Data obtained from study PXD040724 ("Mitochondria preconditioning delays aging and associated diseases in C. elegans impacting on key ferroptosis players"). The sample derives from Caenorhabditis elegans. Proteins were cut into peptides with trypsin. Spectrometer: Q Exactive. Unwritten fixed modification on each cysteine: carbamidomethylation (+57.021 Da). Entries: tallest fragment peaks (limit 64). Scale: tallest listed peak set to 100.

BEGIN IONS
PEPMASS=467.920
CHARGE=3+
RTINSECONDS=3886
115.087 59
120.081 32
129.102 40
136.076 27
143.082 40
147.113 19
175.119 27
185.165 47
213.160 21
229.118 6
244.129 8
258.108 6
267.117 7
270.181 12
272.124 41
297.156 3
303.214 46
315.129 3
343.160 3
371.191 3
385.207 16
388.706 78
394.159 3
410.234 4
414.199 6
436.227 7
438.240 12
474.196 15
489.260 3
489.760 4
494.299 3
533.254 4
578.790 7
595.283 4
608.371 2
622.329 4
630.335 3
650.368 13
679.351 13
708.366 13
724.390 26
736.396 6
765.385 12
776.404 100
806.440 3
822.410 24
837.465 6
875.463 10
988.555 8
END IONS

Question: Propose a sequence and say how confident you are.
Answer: AADGVIVPGGFDKR, probability 99%

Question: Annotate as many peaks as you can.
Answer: [(776.404, "y7"), (388.706, "y7^2"), (115.087, "a2"), (185.165, "int(VI-28)"), (303.214, "y2"), (272.124, "int(DGV)"), (143.082, "b2"), (120.081, "immonium F"), (175.119, "y1"), (213.160, "int(VI)"), (385.207, "int(DGVI)"), (474.196, "int(PGGFD)"), (679.351, "y6"), (270.181, "int(GVI)"), (438.240, "y8^2"), (988.555, "y9"), (244.129, "int(DK)"), (258.108, "b3"), (414.199, "b5"), (622.329, "y5"), (630.335, "y12^2"), (343.160, "int(ADGV)"), (315.129, "b4")]

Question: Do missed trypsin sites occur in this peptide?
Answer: The chain stayed uncut after K13, which makes 1.

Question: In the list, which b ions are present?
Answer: b2, b3, b4 and b5.

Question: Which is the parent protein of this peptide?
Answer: CTP synthase (ctps-1, A0A8S4QD99), residues 390 to 403.